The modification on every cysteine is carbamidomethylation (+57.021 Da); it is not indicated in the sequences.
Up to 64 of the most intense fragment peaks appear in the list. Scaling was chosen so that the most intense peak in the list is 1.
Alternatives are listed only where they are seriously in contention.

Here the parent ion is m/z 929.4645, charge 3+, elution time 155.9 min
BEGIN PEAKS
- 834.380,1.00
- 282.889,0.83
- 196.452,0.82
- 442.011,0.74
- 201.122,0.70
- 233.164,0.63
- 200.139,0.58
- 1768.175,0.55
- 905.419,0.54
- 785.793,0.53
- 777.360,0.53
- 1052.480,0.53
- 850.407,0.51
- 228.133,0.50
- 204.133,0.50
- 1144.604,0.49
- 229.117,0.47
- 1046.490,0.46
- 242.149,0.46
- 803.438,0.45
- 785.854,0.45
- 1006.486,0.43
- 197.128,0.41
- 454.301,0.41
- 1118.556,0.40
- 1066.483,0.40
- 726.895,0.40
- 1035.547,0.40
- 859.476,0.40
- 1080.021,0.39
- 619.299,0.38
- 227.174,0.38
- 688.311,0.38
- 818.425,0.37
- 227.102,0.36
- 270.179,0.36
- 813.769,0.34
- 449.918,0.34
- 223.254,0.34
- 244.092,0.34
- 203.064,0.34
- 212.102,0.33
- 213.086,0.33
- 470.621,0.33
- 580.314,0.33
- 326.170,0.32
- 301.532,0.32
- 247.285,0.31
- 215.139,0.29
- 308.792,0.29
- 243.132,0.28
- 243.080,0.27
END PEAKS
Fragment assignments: {"619.299": "y(5)", "777.360": "y(7) +AS", "834.380": "y(8) +G", "905.419": "y(9) +A", "1052.480": "y(10) +F", "270.179": "b(3) +IGV", "688.311": "y(6)-18"}
Best hit: IGVLLASYTWSDDSLLFAGASDEDLK, 0.60; else something else, 0.40
Measured neutral mass: 2785.372 Da

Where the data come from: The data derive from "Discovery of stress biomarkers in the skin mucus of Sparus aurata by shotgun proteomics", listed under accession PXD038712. Organism(s): Sparus aurata. Experimental condition: material: skin mucus; treatment: hypoxia. Proteins were proteolysed with trypsin. Instrument used: Q Exactive.